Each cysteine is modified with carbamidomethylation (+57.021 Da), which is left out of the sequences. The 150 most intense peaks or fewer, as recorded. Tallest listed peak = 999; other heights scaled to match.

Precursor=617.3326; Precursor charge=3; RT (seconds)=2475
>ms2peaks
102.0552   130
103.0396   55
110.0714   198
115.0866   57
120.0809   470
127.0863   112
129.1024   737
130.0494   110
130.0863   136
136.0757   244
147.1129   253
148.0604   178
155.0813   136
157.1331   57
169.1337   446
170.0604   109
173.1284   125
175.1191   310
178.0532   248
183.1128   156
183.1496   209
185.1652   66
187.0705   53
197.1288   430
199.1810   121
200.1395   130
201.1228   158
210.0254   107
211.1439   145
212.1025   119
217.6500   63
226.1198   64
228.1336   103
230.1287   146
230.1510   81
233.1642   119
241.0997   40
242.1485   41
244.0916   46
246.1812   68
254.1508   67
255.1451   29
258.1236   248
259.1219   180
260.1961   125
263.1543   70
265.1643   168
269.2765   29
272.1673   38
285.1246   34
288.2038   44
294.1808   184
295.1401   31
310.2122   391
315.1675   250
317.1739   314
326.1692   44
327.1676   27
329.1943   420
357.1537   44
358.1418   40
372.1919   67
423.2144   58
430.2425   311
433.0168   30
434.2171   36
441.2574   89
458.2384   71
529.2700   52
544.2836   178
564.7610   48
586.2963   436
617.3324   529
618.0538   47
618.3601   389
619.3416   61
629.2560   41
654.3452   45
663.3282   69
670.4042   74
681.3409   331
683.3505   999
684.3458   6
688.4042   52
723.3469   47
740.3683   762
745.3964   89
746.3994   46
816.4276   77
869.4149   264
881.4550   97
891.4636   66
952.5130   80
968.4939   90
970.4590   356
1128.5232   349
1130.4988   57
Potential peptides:
- TKPVLMPLTEGPGAEGPR 0.99
Modified residues: none; Mass error: -0.4 ppm; Matched intensity: 33%; Bonds covered: 11 of 17; Cleavage: one end was not made by the enzyme; Residues whose order the peaks leave open: T1-K2, P3-M6, P7-L8, G16-P17
Peak assignments: 175.1191 [y1+]; 329.1943 [y3+]; 458.2384 [y4+]; 529.2700 [y5+]; 586.2963 [y6+]; 683.3505 [y7+]; 740.3683 [y8+]; 869.4149 [y9+]; 970.4590 [y10+]; 230.1510 [b2+]; 670.4042 [b6+]; 255.1451 [y2-NH3+]; 723.3469 [y8-NH3+]; 617.3324 [precursor+++]; 212.1025 [internal GPG]; 226.1198 [internal PGA]; 310.2122 [internal PVL]; 441.2574 [internal PVLM]; 102.0552 [immonium E]

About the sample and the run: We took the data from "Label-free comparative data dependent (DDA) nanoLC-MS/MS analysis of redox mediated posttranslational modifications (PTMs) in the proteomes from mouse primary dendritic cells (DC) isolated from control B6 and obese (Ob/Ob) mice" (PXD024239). The sample analysed here came from Mus musculus. The study asks whether obesity and type 2 diabetes-like metabolic conditions increase glycation, glycoxidation and carbonylation of proteins in antigen presenting cells. Dendritic cells were isolated from leptin-deficient Ob/Ob mice and age-matched C57BL/6 controls in biological triplicates, and label-free bottom-up proteomics mapped redox-mediated post-translational modifications. Digestion enzyme: trypsin. Instrument: Q Exactive HF.